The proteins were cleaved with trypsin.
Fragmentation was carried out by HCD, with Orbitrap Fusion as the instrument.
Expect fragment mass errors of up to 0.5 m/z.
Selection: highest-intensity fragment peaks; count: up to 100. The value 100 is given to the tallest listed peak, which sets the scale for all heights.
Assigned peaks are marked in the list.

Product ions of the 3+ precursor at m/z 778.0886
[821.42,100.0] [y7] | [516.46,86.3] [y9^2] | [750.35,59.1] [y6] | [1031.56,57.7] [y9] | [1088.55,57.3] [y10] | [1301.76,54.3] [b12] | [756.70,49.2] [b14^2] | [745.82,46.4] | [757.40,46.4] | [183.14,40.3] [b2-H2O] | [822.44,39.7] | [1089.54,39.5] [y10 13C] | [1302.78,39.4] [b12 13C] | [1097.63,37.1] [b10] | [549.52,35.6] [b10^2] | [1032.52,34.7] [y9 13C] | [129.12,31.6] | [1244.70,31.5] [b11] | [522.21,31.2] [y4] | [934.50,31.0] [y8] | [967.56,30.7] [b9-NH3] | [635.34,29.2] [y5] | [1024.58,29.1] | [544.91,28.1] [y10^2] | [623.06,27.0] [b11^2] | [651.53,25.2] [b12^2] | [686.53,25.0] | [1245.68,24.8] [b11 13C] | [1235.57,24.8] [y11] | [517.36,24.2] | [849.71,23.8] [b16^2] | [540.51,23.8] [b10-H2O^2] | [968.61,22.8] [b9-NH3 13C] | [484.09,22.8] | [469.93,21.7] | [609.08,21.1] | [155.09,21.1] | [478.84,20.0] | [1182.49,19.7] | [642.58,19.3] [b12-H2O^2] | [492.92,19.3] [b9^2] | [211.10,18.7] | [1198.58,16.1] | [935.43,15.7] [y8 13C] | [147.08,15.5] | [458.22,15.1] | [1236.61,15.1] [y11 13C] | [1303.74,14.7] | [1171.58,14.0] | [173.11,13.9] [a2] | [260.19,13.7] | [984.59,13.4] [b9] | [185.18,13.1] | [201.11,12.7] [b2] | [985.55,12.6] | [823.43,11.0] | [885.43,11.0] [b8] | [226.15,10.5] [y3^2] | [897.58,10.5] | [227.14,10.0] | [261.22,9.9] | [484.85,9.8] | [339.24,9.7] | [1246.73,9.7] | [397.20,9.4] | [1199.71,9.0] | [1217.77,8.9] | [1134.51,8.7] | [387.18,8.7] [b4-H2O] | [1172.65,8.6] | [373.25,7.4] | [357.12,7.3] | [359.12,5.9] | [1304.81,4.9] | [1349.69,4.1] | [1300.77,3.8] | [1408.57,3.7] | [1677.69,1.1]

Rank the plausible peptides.
EAGFKRPVVLFGPIADIAM(+15.99)ER
Confidence: confident
Close rivals: nothing close

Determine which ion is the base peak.
The peak at m/z 821.42 is the ion y7, which here means the last 7 residues (ADIAMER), charge 1+.

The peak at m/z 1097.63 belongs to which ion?
The ion observed at m/z 1097.63 is b10. It represents the first 10 residues (EAGFKRPVVL), charge 1+.

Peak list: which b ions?
b2, b8, b9, b10, b11, b12, b14 and b16.

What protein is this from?
Tight junction protein 2 (Tjp2, Q9Z0U1), residues 708 to 728.